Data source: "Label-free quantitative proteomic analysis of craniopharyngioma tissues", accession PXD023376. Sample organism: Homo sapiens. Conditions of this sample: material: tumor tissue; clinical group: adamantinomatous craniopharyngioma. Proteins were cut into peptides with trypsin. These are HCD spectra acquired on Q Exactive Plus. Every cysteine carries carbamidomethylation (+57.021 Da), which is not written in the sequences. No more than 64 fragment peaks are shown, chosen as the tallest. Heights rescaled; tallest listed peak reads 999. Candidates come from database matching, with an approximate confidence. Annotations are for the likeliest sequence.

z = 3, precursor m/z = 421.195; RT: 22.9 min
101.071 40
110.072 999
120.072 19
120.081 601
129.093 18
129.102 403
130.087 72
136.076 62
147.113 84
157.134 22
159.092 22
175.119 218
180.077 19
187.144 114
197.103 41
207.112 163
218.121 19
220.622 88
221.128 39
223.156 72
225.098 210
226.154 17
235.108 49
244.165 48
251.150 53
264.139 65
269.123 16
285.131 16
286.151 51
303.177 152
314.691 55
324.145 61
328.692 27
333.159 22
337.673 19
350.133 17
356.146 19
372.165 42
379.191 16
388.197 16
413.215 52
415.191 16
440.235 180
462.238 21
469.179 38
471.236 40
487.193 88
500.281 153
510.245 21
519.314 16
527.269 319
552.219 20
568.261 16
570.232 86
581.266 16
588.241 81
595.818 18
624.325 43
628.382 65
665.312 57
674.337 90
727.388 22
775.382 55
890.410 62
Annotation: {"175.12": "y(1)", "303.18": "y(2)", "440.24": "y(3)", "220.62": "y(3)++", "527.27": "y(4)", "264.14": "y(4)++", "674.34": "y(5)", "337.67": "y(5)++", "775.38": "y(6)", "388.20": "y(6)++", "890.41": "y(7)", "225.10": "b(2)", "372.17": "b(3)", "487.19": "b(4)", "588.24": "b(5)", "286.15": "y(2)-NH3", "510.25": "y(4)-NH3", "379.19": "y(6)-H2O++", "469.18": "b(4)-H2O", "570.23": "b(5)-H2O", "197.10": "a(2)", "415.19": "parent-H2O+++", "207.11": "int(SF-CO)", "235.11": "int(SF)", "350.13": "int(SFD)", "101.07": "immonium Q", "110.07": "immonium H", "120.08": "immonium F"}
Proposed sequence: HSFDTFSHQR (0.99)
Backbone bonds with an ion: 8 of 9
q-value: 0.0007
Protein match: Aldehyde dehydrogenase family 3 member A2 (ALDH3A2, P51648)
Order taken from the database: H1-S2